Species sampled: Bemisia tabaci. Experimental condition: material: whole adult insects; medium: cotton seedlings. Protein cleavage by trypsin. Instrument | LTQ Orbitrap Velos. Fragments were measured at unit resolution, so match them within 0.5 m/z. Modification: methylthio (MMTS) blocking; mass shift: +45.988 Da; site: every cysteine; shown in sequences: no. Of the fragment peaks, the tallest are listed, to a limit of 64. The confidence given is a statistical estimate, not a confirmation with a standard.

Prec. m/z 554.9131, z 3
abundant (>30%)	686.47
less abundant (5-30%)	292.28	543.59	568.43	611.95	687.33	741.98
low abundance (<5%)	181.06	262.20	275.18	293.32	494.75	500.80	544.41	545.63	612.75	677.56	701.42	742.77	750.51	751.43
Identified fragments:
y10^2: 568.43
y11^2 +S: 611.95
y12^2 +C: 686.47
y13^2 +Q: 750.51
b2 +YQ: 292.28
b2-NH3: 275.18
Peptide matches:
1. YQCSPGLAYDKESR 0.90
Modified residues: only the fixed ones; Mass error: -0.2 ppm; Share of listed intensity explained: 68%; Protein match: Chitin-binding type-2 domain-containing protein (BEMITA_LOCUS8947, A0A9P0AEP4); Protein positions: 125-138; Protein's organism: Bemisia tabaci; Neutral mass: 1661.717 Da